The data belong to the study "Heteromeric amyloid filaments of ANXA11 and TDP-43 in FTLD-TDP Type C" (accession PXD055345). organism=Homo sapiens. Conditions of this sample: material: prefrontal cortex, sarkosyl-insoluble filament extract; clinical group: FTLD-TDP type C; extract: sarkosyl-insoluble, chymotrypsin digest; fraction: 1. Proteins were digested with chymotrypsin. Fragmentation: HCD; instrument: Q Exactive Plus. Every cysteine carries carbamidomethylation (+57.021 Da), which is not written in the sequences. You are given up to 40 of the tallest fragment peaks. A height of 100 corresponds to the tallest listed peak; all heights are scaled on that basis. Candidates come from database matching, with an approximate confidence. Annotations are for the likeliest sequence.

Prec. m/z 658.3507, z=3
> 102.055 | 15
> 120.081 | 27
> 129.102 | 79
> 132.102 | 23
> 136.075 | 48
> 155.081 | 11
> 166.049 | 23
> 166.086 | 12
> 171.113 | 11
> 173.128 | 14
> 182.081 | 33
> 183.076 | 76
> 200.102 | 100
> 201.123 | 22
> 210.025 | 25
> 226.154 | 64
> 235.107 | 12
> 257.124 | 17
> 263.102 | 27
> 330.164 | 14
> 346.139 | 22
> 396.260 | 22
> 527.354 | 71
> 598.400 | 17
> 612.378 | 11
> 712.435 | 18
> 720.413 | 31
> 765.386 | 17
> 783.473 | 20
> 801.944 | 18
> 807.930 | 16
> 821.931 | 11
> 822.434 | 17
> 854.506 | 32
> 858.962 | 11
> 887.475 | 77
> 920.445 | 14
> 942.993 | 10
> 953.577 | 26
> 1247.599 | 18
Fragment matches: 132.102 [y1 +L]; 527.354 [y5]; 712.435 [y7 +NA]; 783.473 [y8 +A]; 854.506 [y9 +A]; 953.577 [y10 +V]; 612.378 [y13²⁺ +AAK]; 720.413 [y15²⁺ +SE]; 801.944 [y16²⁺ +Y]; 858.962 [y17²⁺ +N]; 887.475 [y18²⁺ +G]; 200.102 [b2 +AQ]; 257.124 [b3 +G]; 942.993 [y19-NH3²⁺]; 183.076 [b2-NH3]; 171.113 [internal VA]; 226.154 [internal PK]; 396.260 [internal PKGI]; 102.055 [immonium E]; 136.075 [immonium Y]
Shortlist:
* AQGNYSEAAKVAANAPKGIL - very strong
Modified residues: none
Formula: C86H141N25O28
Calculated monoisotopic mass: 1972.0378 Da
Mass error: -3.8 ppm
Intensity explained: 62%
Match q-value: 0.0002
Order not shown by the fragments: A1-Q2, S6-E7, A8-K10, N14-A15, P16-I19